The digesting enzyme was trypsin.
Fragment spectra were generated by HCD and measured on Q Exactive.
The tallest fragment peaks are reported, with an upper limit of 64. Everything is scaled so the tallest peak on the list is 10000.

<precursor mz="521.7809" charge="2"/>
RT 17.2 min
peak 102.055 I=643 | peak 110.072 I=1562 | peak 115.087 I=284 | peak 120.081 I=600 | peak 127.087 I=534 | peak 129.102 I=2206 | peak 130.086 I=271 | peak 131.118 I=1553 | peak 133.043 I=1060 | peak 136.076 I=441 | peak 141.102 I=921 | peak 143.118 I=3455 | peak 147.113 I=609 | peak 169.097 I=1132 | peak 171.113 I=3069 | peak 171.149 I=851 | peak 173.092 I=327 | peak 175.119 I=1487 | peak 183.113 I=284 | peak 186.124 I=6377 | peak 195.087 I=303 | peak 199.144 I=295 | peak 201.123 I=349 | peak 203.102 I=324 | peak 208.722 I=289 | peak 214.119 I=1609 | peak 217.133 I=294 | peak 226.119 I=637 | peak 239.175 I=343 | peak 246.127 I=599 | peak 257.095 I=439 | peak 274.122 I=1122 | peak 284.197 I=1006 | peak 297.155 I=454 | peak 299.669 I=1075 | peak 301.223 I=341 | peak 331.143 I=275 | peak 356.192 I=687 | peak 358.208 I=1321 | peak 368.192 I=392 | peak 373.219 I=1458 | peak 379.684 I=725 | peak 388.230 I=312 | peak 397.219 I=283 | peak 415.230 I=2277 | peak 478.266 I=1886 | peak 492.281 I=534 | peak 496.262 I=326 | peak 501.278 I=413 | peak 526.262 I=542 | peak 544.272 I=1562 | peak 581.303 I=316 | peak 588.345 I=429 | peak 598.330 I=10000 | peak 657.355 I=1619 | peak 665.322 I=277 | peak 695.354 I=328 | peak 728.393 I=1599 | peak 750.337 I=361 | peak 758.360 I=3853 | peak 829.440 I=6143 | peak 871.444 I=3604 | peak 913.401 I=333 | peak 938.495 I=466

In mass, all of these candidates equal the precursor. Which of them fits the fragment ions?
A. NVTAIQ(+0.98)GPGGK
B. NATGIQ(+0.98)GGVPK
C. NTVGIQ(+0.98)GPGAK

NVTAIQ(+0.98)GPGGK, labeled A.

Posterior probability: 99%
Identified fragments: 129.102 (y1-H2O) | 130.086 (y1-NH3) | 147.113 (y1) | 186.124 (a2) | 214.119 (b2) | 297.155 (b3-H2O) | 358.208 (y4) | 368.192 (b4-H2O) | 415.230 (y5) | 544.272 (y6) | 657.355 (y7) | 728.393 (y8) | 829.440 (y9)